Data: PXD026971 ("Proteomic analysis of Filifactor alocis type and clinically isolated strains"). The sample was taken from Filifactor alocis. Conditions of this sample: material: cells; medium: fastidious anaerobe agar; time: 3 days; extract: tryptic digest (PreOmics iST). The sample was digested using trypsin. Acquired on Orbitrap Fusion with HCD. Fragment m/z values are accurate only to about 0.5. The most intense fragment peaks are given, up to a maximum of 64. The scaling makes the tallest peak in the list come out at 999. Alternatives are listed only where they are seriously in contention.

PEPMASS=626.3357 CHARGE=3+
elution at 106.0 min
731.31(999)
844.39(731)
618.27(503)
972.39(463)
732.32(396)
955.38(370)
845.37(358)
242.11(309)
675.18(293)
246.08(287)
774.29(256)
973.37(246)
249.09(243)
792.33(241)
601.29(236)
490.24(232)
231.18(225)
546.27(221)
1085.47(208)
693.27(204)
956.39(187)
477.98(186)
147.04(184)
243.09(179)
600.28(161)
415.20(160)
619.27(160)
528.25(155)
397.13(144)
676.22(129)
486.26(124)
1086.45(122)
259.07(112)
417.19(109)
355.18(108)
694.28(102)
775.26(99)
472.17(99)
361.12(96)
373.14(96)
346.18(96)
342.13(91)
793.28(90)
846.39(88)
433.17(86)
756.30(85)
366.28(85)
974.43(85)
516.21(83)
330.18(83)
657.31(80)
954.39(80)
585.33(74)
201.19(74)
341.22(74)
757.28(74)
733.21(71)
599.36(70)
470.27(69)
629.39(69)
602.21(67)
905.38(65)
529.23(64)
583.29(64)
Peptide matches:
1. EFSSLEVLQILQEDVK	confident, 99%
Modified residues: none
Elemental formula: C84H137N19O29
Theoretical neutral mass: 1875.9830 Da
Cleavages seen: 11 of 15
Precursor neutral mass: 1875.985 Da
Interpreted peaks:
mz,ion
147.04,y_1
246.08,y_2
249.09,a_2
259.07,b_2-H2O
361.12,y_3
366.28,y_6++
433.17,b_4-H2O
472.17,y_4-H2O
490.24,y_4
546.27,b_5-H2O
600.28,y_5-H2O
618.27,y_5
619.27,y_5 iso1
657.31,y_11++
675.18,b_6-H2O
676.22,b_6-H2O iso1
693.27,b_6
731.31,y_6
732.32,y_6 iso1
774.29,b_7-H2O
775.26,b_7-H2O iso1
792.33,b_7
793.28,b_7 iso1
844.39,y_7
845.37,y_7 iso1
905.38,b_8
954.39,y_8-H2O
972.39,y_8
973.37,y_8 iso1
1085.47,y_9
1086.45,y_9 iso1